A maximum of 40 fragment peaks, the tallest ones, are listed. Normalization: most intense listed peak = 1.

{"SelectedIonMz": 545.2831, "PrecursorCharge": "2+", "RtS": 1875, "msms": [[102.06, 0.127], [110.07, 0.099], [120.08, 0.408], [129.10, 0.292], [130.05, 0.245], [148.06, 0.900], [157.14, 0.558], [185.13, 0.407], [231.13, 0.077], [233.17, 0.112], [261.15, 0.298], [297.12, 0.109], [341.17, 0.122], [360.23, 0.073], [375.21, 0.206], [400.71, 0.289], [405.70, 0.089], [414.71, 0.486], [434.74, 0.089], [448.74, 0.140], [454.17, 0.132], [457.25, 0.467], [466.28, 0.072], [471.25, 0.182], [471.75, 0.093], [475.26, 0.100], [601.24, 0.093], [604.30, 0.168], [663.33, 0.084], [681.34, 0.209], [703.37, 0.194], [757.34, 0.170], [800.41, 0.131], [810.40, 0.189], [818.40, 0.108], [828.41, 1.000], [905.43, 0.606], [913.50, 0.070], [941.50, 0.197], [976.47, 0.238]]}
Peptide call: LASDVEDNVK
Confidence: 99%
Runners-up: n/a
Formula: C45H76N12O19 | Precursor error: +15.3 ppm | Cleavages seen: 7 of 9 | Observed mass: 1088.552 Da | Residues the ladder does not order: N8-K10
Fragment assignments: {"Imm-E": 102.06, "y1-H2O": 129.10, "a2": 157.14, "b2": 185.13, "y3": 360.23, "y4": 475.26, "y5": 604.30, "y6": 703.37, "y7": 818.40, "y8": 905.43, "y9": 976.47}

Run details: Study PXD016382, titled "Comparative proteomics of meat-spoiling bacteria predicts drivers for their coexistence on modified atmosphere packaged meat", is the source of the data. Conditions of this sample: material: bacterial cells; medium: meat simulation medium; time: exponential growth phase. The protein sample was treated with trypsin for digestion. Instrument = Q Exactive HF-X; fragmentation = HCD.